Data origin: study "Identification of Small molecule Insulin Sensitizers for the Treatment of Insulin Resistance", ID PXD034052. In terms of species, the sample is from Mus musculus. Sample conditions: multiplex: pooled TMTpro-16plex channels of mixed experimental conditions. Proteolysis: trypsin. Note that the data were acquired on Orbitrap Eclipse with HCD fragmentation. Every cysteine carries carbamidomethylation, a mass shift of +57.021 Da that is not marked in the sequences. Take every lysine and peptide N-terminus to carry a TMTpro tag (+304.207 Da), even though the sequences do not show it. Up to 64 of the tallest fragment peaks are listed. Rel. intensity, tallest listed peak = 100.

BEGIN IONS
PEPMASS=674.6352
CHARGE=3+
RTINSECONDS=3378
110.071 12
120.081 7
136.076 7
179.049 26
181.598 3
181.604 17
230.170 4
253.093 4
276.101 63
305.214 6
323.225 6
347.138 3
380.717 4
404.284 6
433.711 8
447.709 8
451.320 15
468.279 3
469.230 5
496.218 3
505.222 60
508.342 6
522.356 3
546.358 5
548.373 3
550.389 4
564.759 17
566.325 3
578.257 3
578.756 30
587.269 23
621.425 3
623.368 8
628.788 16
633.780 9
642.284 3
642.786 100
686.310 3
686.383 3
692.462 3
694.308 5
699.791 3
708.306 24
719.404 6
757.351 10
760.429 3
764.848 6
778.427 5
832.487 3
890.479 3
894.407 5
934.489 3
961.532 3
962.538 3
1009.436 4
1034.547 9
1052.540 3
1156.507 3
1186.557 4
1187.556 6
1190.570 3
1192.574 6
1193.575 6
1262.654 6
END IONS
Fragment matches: 179.049: y1, 276.101: y2, 347.138: y3, 468.279: b1, 757.351: b3, 894.407: b4, 447.709: b4^2, 1009.436: b5, 505.222: b5^2, 1156.507: b6, 578.756: b6^2, 642.786: b7^2, 708.306: b8^2, 764.848: b9^2, 496.218: b5-H2O^2, 633.780: b7-H2O^2, 699.791: b8-NH3^2, 253.093: int(HD), 110.071: imm(H), 120.081: imm(F), 136.076: imm(Y), 305.214: intact tag
Top hit: YCEHDFQMLFAPC (prob. 99%)
Formula: C84[13C]7H129N19[15N]2O25S3; Calculated mass: 2020.8806 Da; Error: +1.6 ppm; Matched intensity: 62%; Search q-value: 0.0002; Measured neutral mass: 2020.884 Da; Peptide ends: one end was not made by the enzyme; Residues whose order the peaks leave open: C2-E3